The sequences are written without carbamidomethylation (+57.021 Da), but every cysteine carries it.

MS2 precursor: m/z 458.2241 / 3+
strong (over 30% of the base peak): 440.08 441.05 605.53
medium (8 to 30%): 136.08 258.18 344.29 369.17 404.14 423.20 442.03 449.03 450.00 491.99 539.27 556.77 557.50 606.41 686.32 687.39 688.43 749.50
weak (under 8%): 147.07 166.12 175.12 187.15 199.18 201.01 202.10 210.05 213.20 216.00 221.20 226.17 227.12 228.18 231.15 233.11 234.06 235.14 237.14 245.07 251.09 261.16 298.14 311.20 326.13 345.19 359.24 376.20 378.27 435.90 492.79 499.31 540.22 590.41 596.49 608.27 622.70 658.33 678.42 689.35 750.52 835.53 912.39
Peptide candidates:
1. YPDYFPEWKK	secure
Calculated mass: 1371.6499 Da | Explained intensity: 43% | Cleavages seen: 8 of 9 | Species: Saccharomyces cerevisiae | Neutral mass: 1371.650 Da | Residues the ladder does not order: W8-K9
Marked peaks: 136.08 Imm-Y; 147.07 y1; 233.11 a2; 258.18 y2-NH3; 261.16 b2; 344.29 y5 2+; 376.20 b3; 404.14 y9 3+; 499.31 y7 2+; 539.27 b4; 540.22 b4 isotope; 556.77 y8 2+; 590.41 y4; 605.53 y9 2+; 686.32 b5; 687.39 y5; 688.43 y5 isotope; 912.39 b7

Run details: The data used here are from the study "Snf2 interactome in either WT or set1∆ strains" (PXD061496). Taxonomy: Saccharomyces cerevisiae. Conditions of this sample: material: Snf2-GFP affinity purification; extract: GFP nanobody pull-down, in-gel trypsin digest. Protease: trypsin. Data acquired on Orbitrap Fusion. Fragments were measured at unit resolution, so match them within 0.5 m/z.